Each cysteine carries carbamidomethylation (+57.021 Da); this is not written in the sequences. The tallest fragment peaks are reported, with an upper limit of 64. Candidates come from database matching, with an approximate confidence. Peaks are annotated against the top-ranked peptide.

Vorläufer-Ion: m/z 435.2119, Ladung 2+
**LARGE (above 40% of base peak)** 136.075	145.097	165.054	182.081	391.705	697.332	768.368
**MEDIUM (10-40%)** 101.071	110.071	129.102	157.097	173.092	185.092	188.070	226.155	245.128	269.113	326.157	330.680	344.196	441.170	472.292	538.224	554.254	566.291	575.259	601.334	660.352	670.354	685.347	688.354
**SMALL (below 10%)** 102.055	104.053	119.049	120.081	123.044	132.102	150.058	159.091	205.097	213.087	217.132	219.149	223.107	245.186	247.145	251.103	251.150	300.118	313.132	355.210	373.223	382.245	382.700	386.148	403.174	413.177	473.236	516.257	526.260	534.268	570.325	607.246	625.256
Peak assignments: y1 +Y (182.081) | y4 +RDL (566.291) | y5 +M (697.332) | y6 +A (768.368) | b2 +TA (173.092) | b5 +MRD (575.259) | a2 (145.097) | int MRD (403.174) | int MRDL (516.257) | M immonium (104.053) | Y immonium (136.075)
Candidates:
1. TAMRDLY - very strong, 99%
Modified residues: none; Monoisotopic mass: 868.4113 Da; Observed mass: 868.409 Da

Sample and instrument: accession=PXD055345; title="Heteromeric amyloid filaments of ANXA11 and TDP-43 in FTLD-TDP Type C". Sampled organism(s): Homo sapiens. Digested with chymotrypsin. The peptide ions were fragmented by HCD; the mass spectrometer was Q Exactive Plus.